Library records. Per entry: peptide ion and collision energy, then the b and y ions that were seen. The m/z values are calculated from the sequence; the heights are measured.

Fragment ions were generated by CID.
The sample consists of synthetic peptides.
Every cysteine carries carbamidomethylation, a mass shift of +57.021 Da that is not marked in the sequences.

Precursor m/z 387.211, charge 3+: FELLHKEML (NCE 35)
132.102	16	y1
263.142	2	y2
277.118	23	b2
320.676	13	b5^2+
329.173	14	y5^2+
442.257	100	y7^2+
449.245	8	b7^2+
503.286	1	b4
506.778	61	y8^2+
514.765	31	b8^2+
520.280	6	y4
640.345	4	b5
657.339	6	y5
770.423	2	y6

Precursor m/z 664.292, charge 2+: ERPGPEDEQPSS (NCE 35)
286.151	26	b2
290.135	68	y3
383.204	1	b3
391.177	1	b7^2+
418.193	5	y4
440.225	2	b4
519.728	11	b9^2+
537.278	3	b5
547.236	8	y5
568.254	22	b10^2+
599.770	15	y11^2+
611.770	100	b11^2+
781.348	8	b7
791.305	2	y7
888.358	3	y8
910.390	9	b8
1038.449	96	b9
1042.432	56	y10

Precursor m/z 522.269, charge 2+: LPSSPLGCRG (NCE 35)
211.144	11	b2
298.176	5	b3
330.168	27	y6^2+
373.684	5	y7^2+
385.208	12	b4
417.200	2	y8^2+
449.193	17	y4
465.727	100	y9^2+
482.261	2	b5
484.753	9	b9^2+
562.277	7	y5
595.345	4	b6
659.329	58	y6
746.361	17	y7
833.393	36	y8
930.446	5	y9